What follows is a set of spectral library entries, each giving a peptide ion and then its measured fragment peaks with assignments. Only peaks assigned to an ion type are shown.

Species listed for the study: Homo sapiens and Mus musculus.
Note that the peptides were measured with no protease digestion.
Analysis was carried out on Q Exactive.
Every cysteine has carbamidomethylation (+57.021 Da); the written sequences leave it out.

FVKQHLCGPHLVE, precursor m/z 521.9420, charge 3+
	110.071 | 11 "immonium H"
	120.081 | 37 "immonium F"
	130.050 | 2 "y1-H2O+"
	148.060 | 10 "y1+"
	185.165 | 4 "internal-LV-CO"
	213.159 | 3 "internal-LV"
	219.149 | 22 "a2+"
	247.125 | 8 "y2+"
	251.151 | 1 "internal-HL"
	394.220 | 2 "internal-KQH"
	612.361 | 5 "a5+"
	640.355 | 7 "b5+"
	650.340 | 2 "b11-H2O++"
	725.442 | 3 "a6+"
	753.438 | 3 "b6+"
	811.374 | 4 "y7+"
	913.461 | 3 "b7+"
	924.458 | 2 "y8+"
	970.490 | 6 "b8+"
	1061.512 | 2 "y9+"
	1176.607 | 83 "a10+"
	1204.588 | 100 "b10+"
	1289.692 | 20 "a11+"
	1317.674 | 27 "b11+"
	1388.761 | 4 "a12+"
	1416.749 | 4 "b12+"
Confidence in the match: 99%